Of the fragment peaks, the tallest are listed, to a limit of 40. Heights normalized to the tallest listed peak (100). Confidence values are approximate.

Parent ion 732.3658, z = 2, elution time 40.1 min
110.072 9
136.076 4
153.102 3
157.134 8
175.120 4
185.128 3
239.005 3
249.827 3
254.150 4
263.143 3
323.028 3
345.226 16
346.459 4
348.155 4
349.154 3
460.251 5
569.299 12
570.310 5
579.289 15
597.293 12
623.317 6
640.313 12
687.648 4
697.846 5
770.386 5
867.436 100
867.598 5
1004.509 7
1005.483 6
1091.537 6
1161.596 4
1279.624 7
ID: ALSTSHPFYDVAR
Probability correct: 0.99
Runners-up: none
PTMs: none; Molecular formula: C66H98N18O20; Monoisotopic mass: 1462.7205 Da; Source protein: Rho GTPase-activating protein 8 (ARHGAP8, P85298); Location: 7-19; Protein's organism: Homo sapiens; Measured neutral mass: 1462.717 Da; Residues whose order the peaks leave open: A1-L2, S3-T4, V11-A12
Identified fragments:
m/z 110.07: Imm-H
m/z 136.08: Imm-Y
m/z 157.13: a2
m/z 175.12: y1
m/z 185.13: b2
m/z 254.15: b3-H2O
m/z 345.23: y3
m/z 460.25: y4
m/z 579.29: b6-H2O
m/z 597.29: b6
m/z 623.32: y5
m/z 640.31: y11 2+
m/z 770.39: y6
m/z 867.44: y7
m/z 1004.51: y8
m/z 1091.54: y9
m/z 1279.62: y11

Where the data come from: The analysed material came from Homo sapiens. Tandem mass spectra were obtained by HCD.